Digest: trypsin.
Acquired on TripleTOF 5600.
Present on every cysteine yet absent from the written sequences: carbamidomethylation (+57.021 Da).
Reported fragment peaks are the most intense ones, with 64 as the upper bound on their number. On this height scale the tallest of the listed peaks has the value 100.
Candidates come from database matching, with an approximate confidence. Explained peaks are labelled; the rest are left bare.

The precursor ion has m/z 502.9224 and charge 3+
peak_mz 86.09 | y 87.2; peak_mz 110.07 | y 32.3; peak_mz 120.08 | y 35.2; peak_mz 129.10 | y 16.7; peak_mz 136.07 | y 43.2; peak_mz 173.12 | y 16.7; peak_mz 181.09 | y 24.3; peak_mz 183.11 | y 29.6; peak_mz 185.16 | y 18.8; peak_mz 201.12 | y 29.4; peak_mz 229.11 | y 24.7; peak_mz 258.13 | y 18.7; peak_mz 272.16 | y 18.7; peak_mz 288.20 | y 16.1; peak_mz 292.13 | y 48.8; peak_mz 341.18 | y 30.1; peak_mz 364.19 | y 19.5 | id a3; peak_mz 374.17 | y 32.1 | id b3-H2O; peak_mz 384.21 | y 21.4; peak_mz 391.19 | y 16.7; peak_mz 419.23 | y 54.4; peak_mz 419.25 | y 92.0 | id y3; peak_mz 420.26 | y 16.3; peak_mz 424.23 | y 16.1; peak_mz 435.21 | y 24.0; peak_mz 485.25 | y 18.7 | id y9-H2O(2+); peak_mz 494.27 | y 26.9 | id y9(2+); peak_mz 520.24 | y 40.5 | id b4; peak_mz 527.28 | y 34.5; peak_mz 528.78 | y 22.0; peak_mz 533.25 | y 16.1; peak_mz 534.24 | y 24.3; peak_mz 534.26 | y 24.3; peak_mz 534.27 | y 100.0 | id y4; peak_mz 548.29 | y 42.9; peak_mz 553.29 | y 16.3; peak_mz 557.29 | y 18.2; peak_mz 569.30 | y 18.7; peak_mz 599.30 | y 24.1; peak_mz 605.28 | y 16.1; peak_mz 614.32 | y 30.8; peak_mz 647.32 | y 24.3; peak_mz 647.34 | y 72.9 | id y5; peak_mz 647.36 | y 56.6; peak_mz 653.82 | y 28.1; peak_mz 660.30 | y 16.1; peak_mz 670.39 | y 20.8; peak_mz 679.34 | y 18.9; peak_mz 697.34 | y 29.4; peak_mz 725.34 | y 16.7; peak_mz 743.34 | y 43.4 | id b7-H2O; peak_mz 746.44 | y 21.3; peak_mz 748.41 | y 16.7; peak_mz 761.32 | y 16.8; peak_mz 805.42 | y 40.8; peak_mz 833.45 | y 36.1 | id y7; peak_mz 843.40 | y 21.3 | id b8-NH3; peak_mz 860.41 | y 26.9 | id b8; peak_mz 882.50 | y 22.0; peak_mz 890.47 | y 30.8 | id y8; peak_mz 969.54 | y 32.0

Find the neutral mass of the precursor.
The expression (m/z − 1.00728) × 3 evaluates to 1505.745 Da.

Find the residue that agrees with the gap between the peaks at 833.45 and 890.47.
The gap is 57.02, which matches glycine (G), residue mass 57.02.

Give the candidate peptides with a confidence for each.
#1 EVYQPGSVLDFPR [0.99]

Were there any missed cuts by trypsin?
None present.